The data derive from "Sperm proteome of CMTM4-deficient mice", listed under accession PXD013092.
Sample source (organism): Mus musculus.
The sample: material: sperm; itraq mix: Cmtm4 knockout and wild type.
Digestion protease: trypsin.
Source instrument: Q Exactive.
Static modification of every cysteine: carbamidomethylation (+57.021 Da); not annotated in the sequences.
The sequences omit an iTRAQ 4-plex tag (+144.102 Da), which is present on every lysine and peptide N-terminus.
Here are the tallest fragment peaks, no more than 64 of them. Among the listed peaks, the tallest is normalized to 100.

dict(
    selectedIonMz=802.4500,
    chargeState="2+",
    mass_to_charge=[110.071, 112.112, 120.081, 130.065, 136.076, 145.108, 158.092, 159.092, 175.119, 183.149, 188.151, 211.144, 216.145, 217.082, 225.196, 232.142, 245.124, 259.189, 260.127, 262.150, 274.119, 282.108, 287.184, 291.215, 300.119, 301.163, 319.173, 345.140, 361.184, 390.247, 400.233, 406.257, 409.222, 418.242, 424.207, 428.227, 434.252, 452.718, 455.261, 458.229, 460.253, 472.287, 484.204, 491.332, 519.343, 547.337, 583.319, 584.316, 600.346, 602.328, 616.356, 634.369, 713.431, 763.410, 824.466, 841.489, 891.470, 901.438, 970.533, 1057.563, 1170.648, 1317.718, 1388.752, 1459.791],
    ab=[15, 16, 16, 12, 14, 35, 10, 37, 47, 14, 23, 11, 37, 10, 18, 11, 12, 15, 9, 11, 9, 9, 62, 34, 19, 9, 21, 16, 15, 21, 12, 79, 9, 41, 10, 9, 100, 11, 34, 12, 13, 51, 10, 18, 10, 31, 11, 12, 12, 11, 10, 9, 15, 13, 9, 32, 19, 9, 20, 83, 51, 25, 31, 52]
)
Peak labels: y(1) 175.12; y(2) 262.15; y(4) 472.29; y(5) 600.35; y(6) 713.43; y(7) 841.49; y(8) 970.53; y(9) 1057.56; y(10) 1170.65; y(11) 1317.72; y(12) 1388.75; b(1) 216.15; b(2) 287.18; b(3) 434.25; b(4) 547.34; b(5) 634.37; b(6) 763.41; b(7) 891.47; y(1)-NH3 158.09; y(2)-NH3 245.12; y(4)-NH3 455.26; y(5)-NH3 583.32; y(7)-NH3 824.47; b(5)-H2O 616.36; a(1) 188.15; a(2) 259.19; a(3) 406.26; a(4) 519.34; int(PL-CO) 183.15; int(PL) 211.14; int(SE) 217.08; int(SEQ) 345.14; Imm-F 120.08; cleaved tag 145.11
Proposed sequence: AAFLSEQLQPLSR (99%)
Modified residues: only the fixed ones; Theoretical neutral mass: 1602.8851 Da; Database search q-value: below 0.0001; From protein: Integrin alpha-3 (Itga3, Q62470); Location: 630-642; Species: Mus musculus; Precursor neutral mass: 1602.885 Da